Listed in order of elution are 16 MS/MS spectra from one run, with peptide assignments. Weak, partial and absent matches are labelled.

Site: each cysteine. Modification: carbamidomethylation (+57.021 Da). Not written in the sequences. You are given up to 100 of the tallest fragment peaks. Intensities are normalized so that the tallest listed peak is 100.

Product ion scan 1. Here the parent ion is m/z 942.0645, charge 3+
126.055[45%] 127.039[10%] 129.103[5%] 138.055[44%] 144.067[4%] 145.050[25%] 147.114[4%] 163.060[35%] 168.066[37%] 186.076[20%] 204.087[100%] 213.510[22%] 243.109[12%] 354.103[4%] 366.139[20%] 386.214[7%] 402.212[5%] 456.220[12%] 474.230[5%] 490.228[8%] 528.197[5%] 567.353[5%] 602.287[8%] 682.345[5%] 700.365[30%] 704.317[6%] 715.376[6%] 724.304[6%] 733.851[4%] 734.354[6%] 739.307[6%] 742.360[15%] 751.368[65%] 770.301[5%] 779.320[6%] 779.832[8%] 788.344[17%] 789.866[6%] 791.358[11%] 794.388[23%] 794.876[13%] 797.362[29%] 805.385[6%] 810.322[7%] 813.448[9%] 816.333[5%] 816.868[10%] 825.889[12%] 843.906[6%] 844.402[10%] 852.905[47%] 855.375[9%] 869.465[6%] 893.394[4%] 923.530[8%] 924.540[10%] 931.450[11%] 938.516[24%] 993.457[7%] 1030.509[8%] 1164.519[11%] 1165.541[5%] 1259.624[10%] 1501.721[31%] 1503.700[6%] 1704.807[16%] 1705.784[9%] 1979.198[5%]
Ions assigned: no assignments
Best candidate: no peptide assigned

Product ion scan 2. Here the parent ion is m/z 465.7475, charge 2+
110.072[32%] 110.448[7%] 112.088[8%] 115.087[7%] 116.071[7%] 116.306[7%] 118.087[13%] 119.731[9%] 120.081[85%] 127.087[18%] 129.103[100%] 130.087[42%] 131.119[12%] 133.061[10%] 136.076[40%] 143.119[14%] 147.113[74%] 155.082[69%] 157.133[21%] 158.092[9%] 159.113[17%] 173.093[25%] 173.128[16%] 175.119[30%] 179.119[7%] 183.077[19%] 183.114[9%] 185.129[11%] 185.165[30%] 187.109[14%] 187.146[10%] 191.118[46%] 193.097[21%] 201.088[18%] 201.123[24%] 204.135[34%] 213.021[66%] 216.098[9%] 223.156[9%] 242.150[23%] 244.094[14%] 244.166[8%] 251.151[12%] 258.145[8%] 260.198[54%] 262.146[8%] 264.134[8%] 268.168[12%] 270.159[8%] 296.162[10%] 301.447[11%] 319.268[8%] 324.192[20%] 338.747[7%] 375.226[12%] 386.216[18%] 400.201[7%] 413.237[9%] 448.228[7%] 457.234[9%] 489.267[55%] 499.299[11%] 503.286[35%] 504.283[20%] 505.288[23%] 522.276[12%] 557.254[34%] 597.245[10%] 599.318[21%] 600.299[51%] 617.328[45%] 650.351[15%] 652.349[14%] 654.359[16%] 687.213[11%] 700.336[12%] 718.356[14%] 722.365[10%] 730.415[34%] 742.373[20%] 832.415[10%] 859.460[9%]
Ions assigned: 129.103 y1-H2O; 130.087 y1-NH3; 147.113 y1; 173.093 a2; 183.077 b2-H2O; 201.088 b2; 260.198 y2; 296.162 b3-H2O; 375.226 y3; 457.234 parent-NH3^2; 489.267 y4; 599.318 y5-H2O; 600.299 y5-NH3; 617.328 y5; 730.415 y6
Best candidate: EALQNDLK [confident]

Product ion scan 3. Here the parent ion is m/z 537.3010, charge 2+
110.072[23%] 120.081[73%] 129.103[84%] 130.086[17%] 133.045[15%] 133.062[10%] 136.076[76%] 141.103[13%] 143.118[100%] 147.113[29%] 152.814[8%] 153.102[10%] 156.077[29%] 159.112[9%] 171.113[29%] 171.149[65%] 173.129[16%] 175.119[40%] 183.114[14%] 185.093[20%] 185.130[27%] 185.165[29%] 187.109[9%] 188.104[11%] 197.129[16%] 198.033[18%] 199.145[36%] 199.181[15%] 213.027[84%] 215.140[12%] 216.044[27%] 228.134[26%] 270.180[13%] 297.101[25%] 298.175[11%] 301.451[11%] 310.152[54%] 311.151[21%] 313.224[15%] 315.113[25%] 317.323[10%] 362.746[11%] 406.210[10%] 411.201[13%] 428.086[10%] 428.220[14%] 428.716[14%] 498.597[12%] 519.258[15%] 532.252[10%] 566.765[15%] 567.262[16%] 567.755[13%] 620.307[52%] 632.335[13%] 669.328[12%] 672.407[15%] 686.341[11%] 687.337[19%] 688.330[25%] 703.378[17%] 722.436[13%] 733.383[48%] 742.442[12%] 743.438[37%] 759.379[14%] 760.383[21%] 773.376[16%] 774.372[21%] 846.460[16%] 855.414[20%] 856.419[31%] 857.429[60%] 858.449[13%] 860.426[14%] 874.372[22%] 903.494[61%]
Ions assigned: 143.118 a2; 153.102 b2-H2O; 171.113 b2; 175.119 y1; 228.134 b3; 270.180 VGL internal; 519.258 y4; 620.307 y5; 733.383 y6; 846.460 y7; 903.494 y8
Best candidate: AVGLLTESQR [fairly confident]

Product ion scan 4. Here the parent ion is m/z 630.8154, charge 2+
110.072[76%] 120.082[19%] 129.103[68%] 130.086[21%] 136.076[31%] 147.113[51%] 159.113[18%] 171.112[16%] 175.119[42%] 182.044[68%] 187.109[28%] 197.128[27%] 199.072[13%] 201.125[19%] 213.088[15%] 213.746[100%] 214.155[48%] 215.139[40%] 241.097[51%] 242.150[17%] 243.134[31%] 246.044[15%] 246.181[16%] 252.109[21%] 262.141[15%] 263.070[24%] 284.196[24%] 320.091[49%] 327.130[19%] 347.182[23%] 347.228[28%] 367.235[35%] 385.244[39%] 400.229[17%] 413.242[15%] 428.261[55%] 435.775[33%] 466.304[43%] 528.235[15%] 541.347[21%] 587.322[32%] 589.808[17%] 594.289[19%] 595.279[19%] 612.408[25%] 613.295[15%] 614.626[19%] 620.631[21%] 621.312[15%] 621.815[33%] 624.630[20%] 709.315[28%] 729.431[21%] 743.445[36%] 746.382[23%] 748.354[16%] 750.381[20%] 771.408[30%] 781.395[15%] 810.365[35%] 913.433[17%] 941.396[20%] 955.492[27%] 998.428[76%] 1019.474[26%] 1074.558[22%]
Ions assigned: no assignments
Best candidate: unidentified

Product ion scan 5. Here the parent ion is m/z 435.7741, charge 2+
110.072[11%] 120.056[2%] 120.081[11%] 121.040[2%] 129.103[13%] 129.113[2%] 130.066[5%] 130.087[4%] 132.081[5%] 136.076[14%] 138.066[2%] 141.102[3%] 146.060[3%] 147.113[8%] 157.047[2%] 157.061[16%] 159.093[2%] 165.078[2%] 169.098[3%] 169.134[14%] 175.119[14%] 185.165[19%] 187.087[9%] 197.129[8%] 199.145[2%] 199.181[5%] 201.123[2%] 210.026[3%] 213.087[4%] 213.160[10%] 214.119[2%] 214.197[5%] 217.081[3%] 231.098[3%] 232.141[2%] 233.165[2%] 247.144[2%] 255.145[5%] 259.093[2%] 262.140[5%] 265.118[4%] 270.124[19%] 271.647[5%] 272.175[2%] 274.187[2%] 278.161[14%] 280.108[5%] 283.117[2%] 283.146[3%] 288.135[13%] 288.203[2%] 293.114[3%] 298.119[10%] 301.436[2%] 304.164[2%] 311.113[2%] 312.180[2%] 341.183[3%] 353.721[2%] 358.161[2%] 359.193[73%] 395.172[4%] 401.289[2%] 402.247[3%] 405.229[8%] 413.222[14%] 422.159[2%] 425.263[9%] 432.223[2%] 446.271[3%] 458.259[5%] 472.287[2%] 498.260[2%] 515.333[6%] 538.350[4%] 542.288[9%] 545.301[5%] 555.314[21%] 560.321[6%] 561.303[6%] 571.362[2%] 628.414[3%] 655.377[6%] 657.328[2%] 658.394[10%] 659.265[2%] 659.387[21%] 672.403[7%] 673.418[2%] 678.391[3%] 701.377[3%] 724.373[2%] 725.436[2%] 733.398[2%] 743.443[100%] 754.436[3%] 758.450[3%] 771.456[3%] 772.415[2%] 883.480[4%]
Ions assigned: no assignments
Best candidate: no confident match

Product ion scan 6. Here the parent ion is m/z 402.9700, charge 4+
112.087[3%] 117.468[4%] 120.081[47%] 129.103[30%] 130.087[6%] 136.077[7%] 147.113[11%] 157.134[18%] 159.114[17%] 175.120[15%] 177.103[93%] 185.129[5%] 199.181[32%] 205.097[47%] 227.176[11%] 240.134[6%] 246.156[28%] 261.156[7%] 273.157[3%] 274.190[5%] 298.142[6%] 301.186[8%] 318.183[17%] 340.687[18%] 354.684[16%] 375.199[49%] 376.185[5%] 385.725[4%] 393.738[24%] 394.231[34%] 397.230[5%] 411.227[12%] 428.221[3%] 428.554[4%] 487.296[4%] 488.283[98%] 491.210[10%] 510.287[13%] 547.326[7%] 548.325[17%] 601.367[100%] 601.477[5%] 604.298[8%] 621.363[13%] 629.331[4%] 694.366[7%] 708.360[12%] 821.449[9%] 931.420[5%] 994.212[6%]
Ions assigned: 112.087 immonium R-NH3; 129.103 y1-H2O; 130.087 y1-NH3; 147.113 y1; 261.156 y2; 298.142 b5^2; 354.684 b6^2; 376.185 y3; 411.227 b7^2; 491.210 y4; 604.298 y5; 708.360 b6; 821.449 b7
Best candidate: RHPM[Oxidation]GLIIALDDNK [fairly confident]

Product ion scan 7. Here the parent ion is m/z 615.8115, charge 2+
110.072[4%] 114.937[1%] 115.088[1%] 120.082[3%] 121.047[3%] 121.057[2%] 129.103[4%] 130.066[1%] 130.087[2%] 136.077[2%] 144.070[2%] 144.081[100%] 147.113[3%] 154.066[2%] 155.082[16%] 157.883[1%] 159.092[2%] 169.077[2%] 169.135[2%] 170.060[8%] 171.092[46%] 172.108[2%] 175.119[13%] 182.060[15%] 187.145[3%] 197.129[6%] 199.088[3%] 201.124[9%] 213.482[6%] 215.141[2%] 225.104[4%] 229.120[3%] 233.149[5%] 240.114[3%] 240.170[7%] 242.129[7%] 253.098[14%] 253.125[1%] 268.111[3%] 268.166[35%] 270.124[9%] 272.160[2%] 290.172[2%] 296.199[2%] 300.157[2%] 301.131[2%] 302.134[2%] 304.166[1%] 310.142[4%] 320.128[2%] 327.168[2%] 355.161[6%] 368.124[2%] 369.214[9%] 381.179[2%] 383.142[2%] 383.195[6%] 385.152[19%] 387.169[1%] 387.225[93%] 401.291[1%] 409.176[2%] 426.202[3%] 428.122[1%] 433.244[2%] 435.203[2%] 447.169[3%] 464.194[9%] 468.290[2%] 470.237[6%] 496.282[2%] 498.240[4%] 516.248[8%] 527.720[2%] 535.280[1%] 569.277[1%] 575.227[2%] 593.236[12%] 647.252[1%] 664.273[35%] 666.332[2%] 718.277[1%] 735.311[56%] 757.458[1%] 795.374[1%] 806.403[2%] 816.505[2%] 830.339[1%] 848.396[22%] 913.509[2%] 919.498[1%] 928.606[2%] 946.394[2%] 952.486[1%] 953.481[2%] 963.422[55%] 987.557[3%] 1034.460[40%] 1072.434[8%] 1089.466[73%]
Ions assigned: no assignments
Best candidate: no confident match

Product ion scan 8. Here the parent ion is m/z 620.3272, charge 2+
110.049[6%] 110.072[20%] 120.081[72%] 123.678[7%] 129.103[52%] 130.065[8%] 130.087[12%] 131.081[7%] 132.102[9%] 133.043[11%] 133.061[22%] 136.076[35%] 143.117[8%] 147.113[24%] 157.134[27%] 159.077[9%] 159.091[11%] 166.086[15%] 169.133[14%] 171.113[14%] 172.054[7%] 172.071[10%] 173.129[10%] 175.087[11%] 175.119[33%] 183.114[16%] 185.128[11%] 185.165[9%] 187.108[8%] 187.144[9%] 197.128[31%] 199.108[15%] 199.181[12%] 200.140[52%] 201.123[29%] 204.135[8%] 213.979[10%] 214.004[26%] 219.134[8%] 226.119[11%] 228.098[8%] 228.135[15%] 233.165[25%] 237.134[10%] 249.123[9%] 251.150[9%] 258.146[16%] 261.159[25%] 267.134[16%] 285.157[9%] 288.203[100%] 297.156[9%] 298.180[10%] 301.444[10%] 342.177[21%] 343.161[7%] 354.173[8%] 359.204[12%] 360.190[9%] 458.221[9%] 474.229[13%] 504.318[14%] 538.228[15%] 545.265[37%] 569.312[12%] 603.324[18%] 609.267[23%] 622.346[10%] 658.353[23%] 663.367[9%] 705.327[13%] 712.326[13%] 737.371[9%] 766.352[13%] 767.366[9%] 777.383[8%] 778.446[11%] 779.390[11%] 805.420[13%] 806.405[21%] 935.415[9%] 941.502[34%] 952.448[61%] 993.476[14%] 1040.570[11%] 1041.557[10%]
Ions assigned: no assignments
Best candidate: none found

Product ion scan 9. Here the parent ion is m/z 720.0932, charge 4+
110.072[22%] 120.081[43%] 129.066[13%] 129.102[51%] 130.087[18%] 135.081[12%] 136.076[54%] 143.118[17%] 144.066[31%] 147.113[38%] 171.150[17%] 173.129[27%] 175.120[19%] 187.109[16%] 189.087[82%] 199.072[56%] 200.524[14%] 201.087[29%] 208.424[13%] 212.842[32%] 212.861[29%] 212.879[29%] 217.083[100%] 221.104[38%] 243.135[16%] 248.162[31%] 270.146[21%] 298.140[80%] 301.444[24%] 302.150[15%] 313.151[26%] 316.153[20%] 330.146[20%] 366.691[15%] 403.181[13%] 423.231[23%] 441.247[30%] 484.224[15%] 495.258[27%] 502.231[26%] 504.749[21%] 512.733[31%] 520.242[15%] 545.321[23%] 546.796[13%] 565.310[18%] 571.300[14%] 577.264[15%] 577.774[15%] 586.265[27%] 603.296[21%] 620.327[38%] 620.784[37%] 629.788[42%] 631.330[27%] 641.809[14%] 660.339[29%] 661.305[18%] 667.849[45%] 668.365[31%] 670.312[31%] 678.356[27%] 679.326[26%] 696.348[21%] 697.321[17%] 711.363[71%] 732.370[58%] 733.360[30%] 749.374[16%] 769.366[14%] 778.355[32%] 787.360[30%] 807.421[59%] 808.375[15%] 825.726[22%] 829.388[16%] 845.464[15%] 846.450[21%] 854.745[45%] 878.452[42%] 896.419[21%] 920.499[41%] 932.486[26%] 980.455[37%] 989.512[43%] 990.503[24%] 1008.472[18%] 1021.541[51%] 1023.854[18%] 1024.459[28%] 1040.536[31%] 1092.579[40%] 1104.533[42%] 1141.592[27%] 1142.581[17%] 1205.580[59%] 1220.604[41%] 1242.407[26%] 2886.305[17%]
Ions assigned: 110.072 immonium H; 120.081 immonium F; 129.102 y1-H2O; 130.087 y1-NH3; 136.076 immonium Y; 147.113 y1; 189.087 a2; 199.072 b2-H2O; 217.083 b2; 248.162 y2; 298.140 b3-H2O; 316.153 b3; 366.691 y6^2; 403.181 b4; 423.231 y7^2; 495.258 y9^2; 571.300 y11-CH4SO^2; 603.296 y11^2; 631.330 y5; 661.305 b12-H2O^2; 670.312 b12^2; 696.348 y13^2; 732.370 y6; 778.355 b14-H2O^2; 787.360 b14^2; 825.726 y22^3; 845.464 y7; 854.745 y23^3; 932.486 y8; 989.512 y9; 1040.536 y10-CH4SO; 1104.533 y10; 1141.592 y11-CH4SO; 1205.580 y11
Best candidate: DTVSSGNHIHYQFSVTDGSLTM[Oxidation]HVTK [confident]

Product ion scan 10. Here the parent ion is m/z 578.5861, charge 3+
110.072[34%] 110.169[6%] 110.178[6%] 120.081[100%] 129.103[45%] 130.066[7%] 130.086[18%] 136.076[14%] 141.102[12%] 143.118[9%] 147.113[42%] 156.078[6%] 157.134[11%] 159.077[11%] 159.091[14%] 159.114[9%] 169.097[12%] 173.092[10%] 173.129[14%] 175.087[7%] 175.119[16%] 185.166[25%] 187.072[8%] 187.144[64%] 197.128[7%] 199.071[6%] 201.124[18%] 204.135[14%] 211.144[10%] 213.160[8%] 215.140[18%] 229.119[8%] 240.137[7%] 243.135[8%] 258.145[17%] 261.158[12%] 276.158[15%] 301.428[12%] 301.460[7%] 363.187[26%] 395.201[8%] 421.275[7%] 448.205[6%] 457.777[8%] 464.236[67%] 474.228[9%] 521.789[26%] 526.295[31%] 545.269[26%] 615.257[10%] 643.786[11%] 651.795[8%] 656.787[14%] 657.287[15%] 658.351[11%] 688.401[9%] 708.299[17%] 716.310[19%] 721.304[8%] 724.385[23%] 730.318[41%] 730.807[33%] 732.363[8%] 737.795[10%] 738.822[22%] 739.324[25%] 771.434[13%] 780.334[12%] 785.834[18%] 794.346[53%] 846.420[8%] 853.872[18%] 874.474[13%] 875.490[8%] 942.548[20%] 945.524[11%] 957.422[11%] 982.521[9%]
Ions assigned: no assignments
Best candidate: no reliable match

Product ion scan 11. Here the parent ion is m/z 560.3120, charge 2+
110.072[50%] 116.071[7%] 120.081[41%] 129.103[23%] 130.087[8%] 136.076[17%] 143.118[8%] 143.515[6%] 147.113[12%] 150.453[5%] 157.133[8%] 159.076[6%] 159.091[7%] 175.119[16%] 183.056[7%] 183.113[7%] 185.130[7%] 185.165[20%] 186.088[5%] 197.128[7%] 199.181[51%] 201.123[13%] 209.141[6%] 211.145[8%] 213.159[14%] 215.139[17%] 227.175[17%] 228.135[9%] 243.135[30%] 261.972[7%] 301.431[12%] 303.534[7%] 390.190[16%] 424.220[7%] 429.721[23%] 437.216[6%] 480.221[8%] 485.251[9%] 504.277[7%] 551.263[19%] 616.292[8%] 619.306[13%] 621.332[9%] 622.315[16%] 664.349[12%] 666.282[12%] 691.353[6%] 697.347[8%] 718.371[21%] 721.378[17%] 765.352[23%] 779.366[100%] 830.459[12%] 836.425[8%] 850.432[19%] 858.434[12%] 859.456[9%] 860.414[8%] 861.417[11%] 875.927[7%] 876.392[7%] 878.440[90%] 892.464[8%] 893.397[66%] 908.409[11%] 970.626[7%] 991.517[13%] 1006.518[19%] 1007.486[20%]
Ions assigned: no assignments
Best candidate: unknown

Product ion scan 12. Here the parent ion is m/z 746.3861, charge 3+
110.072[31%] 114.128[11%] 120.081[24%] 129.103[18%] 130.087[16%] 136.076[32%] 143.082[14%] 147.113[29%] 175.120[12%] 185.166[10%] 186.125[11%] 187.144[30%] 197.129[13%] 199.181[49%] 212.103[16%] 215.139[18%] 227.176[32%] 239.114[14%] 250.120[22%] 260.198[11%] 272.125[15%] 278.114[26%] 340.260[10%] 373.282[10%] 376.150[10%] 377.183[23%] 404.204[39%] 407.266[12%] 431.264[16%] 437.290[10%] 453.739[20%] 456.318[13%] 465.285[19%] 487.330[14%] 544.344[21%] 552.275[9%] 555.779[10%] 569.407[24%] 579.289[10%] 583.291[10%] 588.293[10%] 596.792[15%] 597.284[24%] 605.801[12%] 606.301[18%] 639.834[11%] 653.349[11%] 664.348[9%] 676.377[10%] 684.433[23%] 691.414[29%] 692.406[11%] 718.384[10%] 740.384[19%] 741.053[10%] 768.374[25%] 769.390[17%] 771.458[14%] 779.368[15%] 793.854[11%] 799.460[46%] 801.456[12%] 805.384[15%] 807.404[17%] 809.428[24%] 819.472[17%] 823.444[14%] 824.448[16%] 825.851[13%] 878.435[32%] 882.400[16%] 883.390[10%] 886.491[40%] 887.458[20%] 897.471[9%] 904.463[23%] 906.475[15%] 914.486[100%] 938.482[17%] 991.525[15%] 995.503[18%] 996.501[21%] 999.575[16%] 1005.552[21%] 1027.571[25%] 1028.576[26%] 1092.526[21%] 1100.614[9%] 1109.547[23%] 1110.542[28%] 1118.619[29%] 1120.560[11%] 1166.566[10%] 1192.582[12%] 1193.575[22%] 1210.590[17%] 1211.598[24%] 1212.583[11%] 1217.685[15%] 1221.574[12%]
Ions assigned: no assignments
Best candidate: not identified

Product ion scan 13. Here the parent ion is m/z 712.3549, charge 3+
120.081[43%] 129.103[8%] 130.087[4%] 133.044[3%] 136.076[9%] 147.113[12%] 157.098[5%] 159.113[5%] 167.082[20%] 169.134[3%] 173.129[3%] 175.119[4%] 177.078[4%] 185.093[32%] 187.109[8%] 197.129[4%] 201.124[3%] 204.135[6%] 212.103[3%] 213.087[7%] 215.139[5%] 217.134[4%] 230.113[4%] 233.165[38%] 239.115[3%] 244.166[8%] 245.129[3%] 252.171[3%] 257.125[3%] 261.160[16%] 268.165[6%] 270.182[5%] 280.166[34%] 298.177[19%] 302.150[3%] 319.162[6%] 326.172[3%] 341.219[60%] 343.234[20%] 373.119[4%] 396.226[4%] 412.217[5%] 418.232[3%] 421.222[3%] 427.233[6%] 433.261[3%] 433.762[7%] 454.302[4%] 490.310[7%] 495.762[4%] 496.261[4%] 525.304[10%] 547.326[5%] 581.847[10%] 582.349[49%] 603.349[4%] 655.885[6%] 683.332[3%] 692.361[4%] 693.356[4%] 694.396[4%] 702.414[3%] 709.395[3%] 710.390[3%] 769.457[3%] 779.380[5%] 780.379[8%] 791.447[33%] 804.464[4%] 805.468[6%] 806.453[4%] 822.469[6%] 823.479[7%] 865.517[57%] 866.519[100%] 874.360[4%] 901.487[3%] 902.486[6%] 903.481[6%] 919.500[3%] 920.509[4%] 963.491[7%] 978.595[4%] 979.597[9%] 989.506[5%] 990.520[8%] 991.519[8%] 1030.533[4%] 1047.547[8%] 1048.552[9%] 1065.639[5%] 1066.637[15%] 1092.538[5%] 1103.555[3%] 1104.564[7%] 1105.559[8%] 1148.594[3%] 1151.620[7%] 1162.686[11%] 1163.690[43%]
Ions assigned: 120.081 immonium F; 129.103 y1-H2O; 130.087 y1-NH3; 133.044 immonium C(cam); 147.113 y1; 159.113 a2; 187.109 b2; 268.165 b3-H2O; 343.234 y3; 396.226 y7^2; 490.310 y4; 547.326 y5; 694.396 y6; 791.447 y7; 874.360 b8; 902.486 y8-NH3; 903.481 y8-NH3 M+1; 919.500 y8; 1030.533 y9-NH3; 1047.547 y9; 1048.552 y9 M+1; 1148.594 y10
Best candidate: VSVTDCPDLTQQPFGFPVK [confident]

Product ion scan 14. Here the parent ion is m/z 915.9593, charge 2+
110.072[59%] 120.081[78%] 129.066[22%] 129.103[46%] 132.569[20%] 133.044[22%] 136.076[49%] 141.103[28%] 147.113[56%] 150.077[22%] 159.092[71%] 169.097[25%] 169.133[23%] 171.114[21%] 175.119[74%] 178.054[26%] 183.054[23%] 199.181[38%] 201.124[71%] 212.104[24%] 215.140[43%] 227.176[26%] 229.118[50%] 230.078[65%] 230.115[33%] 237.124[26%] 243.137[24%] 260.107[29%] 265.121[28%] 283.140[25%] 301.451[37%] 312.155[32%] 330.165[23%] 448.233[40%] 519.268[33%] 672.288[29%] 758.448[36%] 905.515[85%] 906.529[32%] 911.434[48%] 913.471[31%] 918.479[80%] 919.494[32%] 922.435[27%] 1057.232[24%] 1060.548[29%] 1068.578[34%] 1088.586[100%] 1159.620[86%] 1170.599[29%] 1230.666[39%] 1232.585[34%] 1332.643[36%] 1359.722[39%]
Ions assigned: 133.044 immonium C(cam); 175.119 y1; 230.078 b2; 448.233 y3; 519.268 y4; 672.288 b6; 918.479 y8; 1088.586 y10; 1159.620 y11; 1230.666 y12; 1359.722 y13
Best candidate: DNLEEAAGLSQALACLR [fairly confident]

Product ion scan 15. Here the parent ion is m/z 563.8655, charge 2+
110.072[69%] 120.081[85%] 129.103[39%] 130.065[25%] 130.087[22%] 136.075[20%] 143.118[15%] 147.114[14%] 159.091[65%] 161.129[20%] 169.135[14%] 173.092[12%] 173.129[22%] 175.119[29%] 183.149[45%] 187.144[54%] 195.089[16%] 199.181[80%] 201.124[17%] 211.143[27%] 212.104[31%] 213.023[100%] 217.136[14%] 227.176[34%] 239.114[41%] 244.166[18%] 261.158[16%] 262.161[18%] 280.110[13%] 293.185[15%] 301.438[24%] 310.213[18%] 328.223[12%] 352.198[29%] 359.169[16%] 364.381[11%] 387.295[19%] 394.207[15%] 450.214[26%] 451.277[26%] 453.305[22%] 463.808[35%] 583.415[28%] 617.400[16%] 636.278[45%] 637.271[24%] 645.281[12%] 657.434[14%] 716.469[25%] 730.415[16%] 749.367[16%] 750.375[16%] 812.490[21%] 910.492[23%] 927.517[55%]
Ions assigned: 120.081 immonium F; 129.103 y1-H2O; 130.087 y1-NH3; 147.114 y1; 173.129 a2; 201.124 b2; 244.166 y2; 463.808 y8^2; 617.400 y5; 716.469 y6
Best candidate: LSPIVILFPK [leaning]

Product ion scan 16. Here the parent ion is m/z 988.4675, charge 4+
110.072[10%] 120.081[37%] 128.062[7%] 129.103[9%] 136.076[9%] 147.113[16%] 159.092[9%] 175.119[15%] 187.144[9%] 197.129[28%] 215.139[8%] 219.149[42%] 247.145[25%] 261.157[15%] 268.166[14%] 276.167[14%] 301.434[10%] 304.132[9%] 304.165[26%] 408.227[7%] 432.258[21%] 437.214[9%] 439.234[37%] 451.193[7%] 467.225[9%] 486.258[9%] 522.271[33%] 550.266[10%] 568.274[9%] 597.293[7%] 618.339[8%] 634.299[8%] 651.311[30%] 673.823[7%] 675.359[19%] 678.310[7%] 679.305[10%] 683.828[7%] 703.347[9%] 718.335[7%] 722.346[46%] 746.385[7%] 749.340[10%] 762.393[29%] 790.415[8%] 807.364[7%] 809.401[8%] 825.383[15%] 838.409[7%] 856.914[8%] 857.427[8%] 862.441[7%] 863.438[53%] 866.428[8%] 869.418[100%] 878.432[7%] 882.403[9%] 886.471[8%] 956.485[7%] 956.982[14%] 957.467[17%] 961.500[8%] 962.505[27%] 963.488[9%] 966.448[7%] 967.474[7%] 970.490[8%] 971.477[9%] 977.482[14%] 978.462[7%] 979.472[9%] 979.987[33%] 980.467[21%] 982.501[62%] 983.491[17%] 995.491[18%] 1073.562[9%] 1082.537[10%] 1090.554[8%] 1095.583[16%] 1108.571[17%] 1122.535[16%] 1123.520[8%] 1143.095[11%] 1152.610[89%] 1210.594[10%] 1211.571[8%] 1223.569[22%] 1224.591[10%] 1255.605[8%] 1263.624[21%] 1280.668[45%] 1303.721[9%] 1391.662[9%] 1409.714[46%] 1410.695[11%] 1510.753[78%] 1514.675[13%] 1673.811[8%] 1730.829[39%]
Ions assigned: 110.072 immonium H; 120.081 immonium F; 159.092 immonium W; 175.119 y1; 187.144 a2; 197.129 b2-H2O; 215.139 b2; 268.166 b3-H2O; 276.167 y2; 432.258 y4; 618.339 y5; 675.359 y6; 762.393 y7; 863.438 y8; 962.505 y9; 1122.535 y10; 1210.594 b24-NH3^2; 1223.569 y11; 1514.675 y14
Best candidate: LTAPASLNAHVSPVCLAEASDNFASGM[Oxidation]TCVTSGWGVTR [fairly confident]
Likely interfering peptide: FVGYTEQGLIFAENFNK (2+, m/z 988.99): 147.113 y1; 247.145 b2; 261.157 y2; 304.165 b3; 408.227 y3; 522.271 y4; 568.274 b5; 651.311 y5; 722.346 y6; 825.383 b7; 869.418 y7; 882.403 b8; 982.501 y8; 995.491 b9; 1095.583 y9; 1108.571 b10; 1152.610 y10; 1280.668 y11; 1409.714 y12; 1510.753 y13; 1673.811 y14

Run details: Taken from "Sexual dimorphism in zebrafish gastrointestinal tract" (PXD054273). Organism of origin: Danio rerio. The peptides result from digestion with trypsin. Fragmentation: HCD; instrument: Q Exactive HF.